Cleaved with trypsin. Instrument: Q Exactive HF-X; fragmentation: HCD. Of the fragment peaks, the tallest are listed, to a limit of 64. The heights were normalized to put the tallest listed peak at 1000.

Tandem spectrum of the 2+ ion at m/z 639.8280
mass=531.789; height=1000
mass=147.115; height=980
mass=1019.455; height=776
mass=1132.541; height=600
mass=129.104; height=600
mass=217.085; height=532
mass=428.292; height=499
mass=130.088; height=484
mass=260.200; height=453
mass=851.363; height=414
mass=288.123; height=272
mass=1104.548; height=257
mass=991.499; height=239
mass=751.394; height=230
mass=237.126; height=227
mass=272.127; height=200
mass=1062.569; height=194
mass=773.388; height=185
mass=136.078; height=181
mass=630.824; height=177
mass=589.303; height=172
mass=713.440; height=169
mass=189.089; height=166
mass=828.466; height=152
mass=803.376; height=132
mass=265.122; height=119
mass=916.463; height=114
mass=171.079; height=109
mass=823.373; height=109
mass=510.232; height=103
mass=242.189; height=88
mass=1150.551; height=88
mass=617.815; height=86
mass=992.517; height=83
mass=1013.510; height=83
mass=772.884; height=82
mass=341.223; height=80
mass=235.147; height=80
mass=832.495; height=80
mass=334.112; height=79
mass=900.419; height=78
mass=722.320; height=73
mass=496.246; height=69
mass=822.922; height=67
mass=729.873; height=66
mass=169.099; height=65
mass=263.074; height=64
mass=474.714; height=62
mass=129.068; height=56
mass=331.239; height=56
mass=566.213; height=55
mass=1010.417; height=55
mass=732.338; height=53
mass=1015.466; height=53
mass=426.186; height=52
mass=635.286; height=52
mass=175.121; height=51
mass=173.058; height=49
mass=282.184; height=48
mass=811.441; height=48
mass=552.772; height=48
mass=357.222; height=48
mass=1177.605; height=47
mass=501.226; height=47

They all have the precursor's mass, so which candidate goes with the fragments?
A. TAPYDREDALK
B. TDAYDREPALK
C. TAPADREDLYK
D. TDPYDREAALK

B, TDAYDREPALK.

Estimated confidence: high, 99%
Marked peaks: y1-H2O = 129.104 | y1-NH3 = 130.088 | imm Y = 136.078 | y1 = 147.115 | internal PA = 169.099 | a2 = 189.089 | b2 = 217.085 | y2-H2O = 242.189 | y2 = 260.200 | internal PAL = 282.184 | b3 = 288.123 | y3 = 331.239 | y6++ = 357.222 | b7++ = 426.186 | y4 = 428.292 | b8++ = 474.714 | b9-H2O++ = 501.226 | b9++ = 510.232 | y9++ = 531.789 | b5 = 566.213 | y10++ = 589.303 | precursor-H2O++ = 630.824 | y6 = 713.440 | b6 = 722.320 | y7-NH3 = 811.441 | a7 = 823.373 | y7 = 828.466 | b7 = 851.363 | b9 = 1019.455 | y9 = 1062.569 | a10 = 1104.548 | b10 = 1132.541 | y10 = 1177.605